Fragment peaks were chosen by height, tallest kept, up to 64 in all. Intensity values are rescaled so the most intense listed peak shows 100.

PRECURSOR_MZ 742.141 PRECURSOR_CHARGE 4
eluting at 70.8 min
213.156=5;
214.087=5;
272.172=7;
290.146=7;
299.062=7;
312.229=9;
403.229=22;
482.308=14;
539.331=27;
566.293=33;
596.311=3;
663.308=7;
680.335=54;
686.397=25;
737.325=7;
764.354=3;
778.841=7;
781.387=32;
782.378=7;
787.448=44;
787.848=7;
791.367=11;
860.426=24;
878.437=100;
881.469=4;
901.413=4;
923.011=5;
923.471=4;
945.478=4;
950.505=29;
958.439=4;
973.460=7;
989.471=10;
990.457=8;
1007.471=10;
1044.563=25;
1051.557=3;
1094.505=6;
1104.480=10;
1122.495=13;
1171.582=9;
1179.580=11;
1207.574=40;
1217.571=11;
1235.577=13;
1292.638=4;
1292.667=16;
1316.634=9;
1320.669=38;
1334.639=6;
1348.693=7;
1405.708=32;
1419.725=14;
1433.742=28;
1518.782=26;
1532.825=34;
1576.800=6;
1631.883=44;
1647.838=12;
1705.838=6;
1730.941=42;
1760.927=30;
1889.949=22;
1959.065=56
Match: VVLAAC[Carbamidomethyl]SWQRPHLIVLDEPTNYLDR [99%]
Modifications: carbamidomethylation on C6
Intensity explained: 57%
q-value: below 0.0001
Order not shown by the fragments: V2-L3, A4-R10, P11-H12, D24-R25
Assignments: 290.146: y(2), 403.229: y(3), 566.293: y(4), 680.335: y(5), 781.387: y(6), 878.437: y(7), 1007.471: y(8), 1122.495: y(9), 1235.577: y(10), 1334.639: y(11), 1433.742: y(24) 2+, 312.229: b(3), 1171.582: b(10), 1405.708: b(12), 1518.782: b(13), 1631.883: b(14), 1730.941: b(15), 1959.065: b(17), 1044.563: b(18) 2+, 663.308: y(5)-NH3, 764.354: y(6)-NH3, 860.426: y(7)-H2O, 989.471: y(8)-H2O, 990.457: y(8)-NH3, 1104.480: y(9)-H2O, 1217.571: y(10)-H2O, 1316.634: y(11)-H2O
Looks chimeric with: FM[Oxidation]DEHKPSWDLATINNTYTFGPLPR, 4+, precursor 742.36. Ions: 272.172: y(2), 482.308: y(4), 539.331: y(5), 686.397: y(6), 787.448: y(7), 950.505: y(8), 1051.557: y(9)

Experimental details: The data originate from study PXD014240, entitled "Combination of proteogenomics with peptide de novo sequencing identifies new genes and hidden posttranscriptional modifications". The sample was taken from Sordaria macrospora. The sample was digested using trypsin.